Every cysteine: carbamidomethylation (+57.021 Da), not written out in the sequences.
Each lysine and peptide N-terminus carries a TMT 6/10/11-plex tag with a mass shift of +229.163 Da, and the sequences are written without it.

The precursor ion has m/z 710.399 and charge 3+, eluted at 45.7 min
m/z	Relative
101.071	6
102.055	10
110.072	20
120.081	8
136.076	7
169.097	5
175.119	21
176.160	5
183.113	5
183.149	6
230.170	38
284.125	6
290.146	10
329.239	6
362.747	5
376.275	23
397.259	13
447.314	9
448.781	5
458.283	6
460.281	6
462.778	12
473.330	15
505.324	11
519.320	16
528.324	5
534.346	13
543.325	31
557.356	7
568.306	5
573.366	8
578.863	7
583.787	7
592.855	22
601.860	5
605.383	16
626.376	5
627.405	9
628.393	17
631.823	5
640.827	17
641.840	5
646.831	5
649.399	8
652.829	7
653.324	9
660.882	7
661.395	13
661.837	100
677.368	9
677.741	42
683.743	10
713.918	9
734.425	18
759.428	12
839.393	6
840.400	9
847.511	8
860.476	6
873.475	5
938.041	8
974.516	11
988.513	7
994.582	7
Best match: KHS[Phospho]MLFIEASAK (prob. 0.99)
Molecular formula: C85[13C]12H161N19[15N]3O26PS; Calculated monoisotopic mass: 2128.1724 Da; Share of listed intensity explained: 40%; Cleavages seen: 8 of 11; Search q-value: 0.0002; Species: Mus musculus; Precursor neutral mass: 2128.175 Da; Residues the ladder does not order: K1-H2, S3-L5
Assignments:
- 677.741: precursor-H3PO4(3+)
- 230.170: whole tag
- 376.275: y1
- 592.855: b6-H3PO4(2+)
- 110.072: imm(H)
- 734.425: y5
- 605.383: y4
- 519.320: b5-H3PO4(2+)
- 534.346: y3
- 397.259: b3-H3PO4(2+)
- 462.778: b4-H3PO4(2+)
- 102.055: imm(E)
- 713.918: b8-H3PO4(2+)
- 447.314: y2
- 120.081: imm(F)
- 847.511: y6
- 649.399: b7-H3PO4(2+)
- 994.582: y7
- 568.306: b5(2+)
- 641.840: b6(2+)
- 362.747: b2(2+)
- 873.475: b3-H2O

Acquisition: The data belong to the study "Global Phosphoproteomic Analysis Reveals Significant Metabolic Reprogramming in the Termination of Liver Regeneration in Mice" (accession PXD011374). Species: Mus musculus. Sample conditions: material: liver; extract: phosphopeptides (IMAC enrichment). Proteins were proteolysed with trypsin. The instrument in this experiment was Q Exactive Plus; ions were fragmented by HCD.